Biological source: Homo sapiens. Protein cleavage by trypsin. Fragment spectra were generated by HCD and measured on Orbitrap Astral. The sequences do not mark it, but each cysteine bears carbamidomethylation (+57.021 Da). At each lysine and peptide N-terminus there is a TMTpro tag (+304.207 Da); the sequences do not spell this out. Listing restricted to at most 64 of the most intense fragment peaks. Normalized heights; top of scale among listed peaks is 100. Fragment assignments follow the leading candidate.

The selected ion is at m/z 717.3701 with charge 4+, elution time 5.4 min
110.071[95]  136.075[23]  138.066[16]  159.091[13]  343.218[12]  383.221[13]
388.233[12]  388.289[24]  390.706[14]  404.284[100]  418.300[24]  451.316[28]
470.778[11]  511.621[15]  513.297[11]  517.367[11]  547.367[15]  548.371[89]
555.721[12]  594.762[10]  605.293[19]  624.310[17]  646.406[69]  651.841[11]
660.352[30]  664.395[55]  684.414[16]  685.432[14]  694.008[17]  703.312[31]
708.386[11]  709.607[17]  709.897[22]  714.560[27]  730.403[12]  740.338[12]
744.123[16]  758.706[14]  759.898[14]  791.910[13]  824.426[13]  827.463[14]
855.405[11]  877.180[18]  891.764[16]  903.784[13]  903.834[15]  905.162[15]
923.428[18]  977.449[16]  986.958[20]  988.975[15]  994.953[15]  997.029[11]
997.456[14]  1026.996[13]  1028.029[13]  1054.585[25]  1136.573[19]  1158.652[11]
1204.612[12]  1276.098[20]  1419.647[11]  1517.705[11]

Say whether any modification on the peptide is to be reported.
The answer is no.

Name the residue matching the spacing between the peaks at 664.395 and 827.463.
The spacing comes out at 163.068. That corresponds to tyrosine (Y), residue mass 163.063.

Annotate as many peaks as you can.
b1 404.284, imm H 110.071, y2 548.371, b3 664.395, b8(2+) 660.352, y1 451.316, b6 1054.585, imm Y 136.075, y7(2+) 624.310, y3 685.432, b4 827.463, b10(2+) 759.898, imm W 159.091, y3(2+) 343.218, b8-NH3(2+) 651.841

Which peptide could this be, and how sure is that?
VPYYINHQAQTTCWDHPK (0.99)

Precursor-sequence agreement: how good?
m/z (calc) = 717.3702; error = -0.2 ppm.